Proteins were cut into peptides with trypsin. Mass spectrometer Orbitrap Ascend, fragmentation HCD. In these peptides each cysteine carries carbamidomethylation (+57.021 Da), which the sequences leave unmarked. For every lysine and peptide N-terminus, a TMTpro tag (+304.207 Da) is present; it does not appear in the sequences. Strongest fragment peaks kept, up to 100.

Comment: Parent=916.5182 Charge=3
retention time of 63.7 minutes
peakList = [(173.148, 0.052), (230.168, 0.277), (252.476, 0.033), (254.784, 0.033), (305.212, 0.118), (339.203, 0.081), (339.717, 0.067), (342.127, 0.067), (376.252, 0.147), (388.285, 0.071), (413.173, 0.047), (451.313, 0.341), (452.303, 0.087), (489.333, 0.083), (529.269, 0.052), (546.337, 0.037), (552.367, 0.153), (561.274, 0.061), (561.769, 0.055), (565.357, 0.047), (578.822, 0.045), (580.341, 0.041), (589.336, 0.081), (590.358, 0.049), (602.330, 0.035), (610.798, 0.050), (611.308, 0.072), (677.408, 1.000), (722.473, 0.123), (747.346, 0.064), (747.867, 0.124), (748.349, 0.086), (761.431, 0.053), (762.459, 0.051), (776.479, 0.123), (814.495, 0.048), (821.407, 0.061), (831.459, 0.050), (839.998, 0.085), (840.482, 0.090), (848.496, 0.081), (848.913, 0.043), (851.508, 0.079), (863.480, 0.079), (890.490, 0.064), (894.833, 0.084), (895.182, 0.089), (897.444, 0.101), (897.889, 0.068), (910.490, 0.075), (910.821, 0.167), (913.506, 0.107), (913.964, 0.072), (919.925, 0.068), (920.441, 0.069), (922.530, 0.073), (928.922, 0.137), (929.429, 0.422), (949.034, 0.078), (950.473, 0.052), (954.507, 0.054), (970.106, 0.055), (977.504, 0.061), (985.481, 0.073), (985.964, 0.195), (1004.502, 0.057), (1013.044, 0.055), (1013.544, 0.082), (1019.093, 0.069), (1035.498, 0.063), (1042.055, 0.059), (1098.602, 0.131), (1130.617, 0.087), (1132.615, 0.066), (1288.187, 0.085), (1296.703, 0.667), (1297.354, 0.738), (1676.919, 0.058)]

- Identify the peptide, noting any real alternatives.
  AIGNTELENKFAEGITK
Assignment confidence: 99%

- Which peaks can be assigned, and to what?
  whole tag 305.212, b1 376.252, y1 451.313, b2 489.333, y2 552.367, y4 722.473, b10-NH3(2+) 831.459, b10(2+) 839.998, y5 851.508, b6 890.490, b11(2+) 913.506, b12(2+) 949.034, b13(2+) 1013.544, b14(2+) 1042.055, b15(2+) 1098.602, b8 1132.615

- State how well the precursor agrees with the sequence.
  The deviation from the calculated m/z of 916.5302 is -13.1 ppm.

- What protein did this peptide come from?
  Exosome RNA helicase MTR4 (MTREX, P42285, Homo sapiens), residues 1013 to 1029; the same sequence is also encoded elsewhere (other genes: 2).

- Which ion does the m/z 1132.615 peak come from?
  Assignment for m/z 1132.615: b8, i.e. the first 8 residues (AIGNTELE), charge 1+.